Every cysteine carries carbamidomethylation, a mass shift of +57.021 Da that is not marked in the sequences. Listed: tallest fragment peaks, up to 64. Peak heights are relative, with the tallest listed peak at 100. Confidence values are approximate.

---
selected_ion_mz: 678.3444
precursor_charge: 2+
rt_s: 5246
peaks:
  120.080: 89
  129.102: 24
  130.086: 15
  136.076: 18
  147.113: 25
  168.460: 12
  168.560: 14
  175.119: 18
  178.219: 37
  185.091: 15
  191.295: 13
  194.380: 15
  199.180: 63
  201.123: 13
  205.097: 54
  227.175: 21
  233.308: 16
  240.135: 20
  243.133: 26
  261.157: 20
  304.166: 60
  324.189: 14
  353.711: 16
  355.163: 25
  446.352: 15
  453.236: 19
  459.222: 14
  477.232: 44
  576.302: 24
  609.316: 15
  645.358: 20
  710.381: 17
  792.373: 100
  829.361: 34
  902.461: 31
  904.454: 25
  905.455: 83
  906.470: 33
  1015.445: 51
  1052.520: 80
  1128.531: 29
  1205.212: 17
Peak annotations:
147.113  y1 +K
261.157  y2 +N
477.232  y4 +SE
576.302  y5 +V
792.373  y7 +SE
905.455  y8 +L
453.236  y8^2
1052.520  y9 +F
205.097  b2 +FG
304.166  b3 +V
129.102  y1-18
130.086  y1-17
459.222  y4-18
201.123  int(LS)
120.080  F immonium
Shortlist:
* FGVFLSEVSENK, very strong, 99%
Elemental formula: C62H94N14O20
Calculated monoisotopic mass: 1354.6769 Da
Explained intensity: 51%
Backbone bonds with an ion: 8 of 11
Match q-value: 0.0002
Source protein: Volume-regulated anion channel subunit LRRC8D (LRRC8D, Q7L1W4)
Protein positions: 434-445
Species: Homo sapiens
Order taken from the database: F1-G2, S6-E7, S9-E10

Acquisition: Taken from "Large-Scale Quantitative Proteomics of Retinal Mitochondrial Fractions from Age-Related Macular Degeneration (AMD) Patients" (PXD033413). Taxonomy: Homo sapiens. The sample was digested using trypsin. Spectra were acquired on Orbitrap Fusion Lumos.